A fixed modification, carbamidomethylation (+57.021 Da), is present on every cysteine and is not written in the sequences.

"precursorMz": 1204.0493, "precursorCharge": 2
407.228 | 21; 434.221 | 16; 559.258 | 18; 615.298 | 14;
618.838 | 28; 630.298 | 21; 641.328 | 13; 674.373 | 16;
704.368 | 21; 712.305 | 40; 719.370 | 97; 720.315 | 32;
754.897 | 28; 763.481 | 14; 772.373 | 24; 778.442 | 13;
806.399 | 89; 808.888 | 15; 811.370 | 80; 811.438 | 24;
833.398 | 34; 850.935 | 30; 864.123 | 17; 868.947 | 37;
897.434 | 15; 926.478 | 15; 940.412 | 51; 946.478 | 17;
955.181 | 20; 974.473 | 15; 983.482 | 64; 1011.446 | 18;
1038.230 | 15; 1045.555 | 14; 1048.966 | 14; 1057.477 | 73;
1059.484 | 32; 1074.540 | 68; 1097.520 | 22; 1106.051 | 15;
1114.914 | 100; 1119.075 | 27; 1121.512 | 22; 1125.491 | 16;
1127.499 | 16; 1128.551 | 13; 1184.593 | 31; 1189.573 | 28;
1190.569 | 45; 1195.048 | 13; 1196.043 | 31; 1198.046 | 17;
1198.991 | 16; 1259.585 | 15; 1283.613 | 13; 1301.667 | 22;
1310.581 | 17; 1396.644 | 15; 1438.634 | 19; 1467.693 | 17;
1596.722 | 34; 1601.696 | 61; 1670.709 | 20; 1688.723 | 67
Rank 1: APNGDAWVEANGQQYSPSQIGAF
Conf.: 90%
Modifications: none | Elemental formula: C106H151N29O36 | Calculated mass: 2406.0877 Da | Error: -1.5 ppm | Bonds covered: 10 of 22 | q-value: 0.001 | Measured neutral mass: 2406.084 Da | Cleavage: one end was not made by the enzyme | Order taken from the database: A1-W7, G12-Q13, P17-Q19, I20-F23
Matched peaks: 719.370 is y7; 806.399 is y8; 811.370 is b8; 1688.723 is b16; 1601.696 is b15; 940.412 is b9; 712.305 is b7; 1596.722 is y15; 1097.520 is y10; 407.228 is y4; 1670.709 is b16-H2O; 1438.634 is b14; 1011.446 is b10; 1310.581 is b13; 1467.693 is y14; 1125.491 is b11; 1396.644 is y13; 1195.048 is precursor-H2O(2+)

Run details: This sample is of Arabidopsis thaliana origin. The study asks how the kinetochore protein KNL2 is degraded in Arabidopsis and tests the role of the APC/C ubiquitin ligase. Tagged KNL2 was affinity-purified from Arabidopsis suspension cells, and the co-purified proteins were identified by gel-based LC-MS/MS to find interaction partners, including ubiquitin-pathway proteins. Experimental condition: extract: IgG bead affinity purification, in-gel tryptic digest. Proteins were subjected to digestion with trypsin. Mass spectrometer: maXis.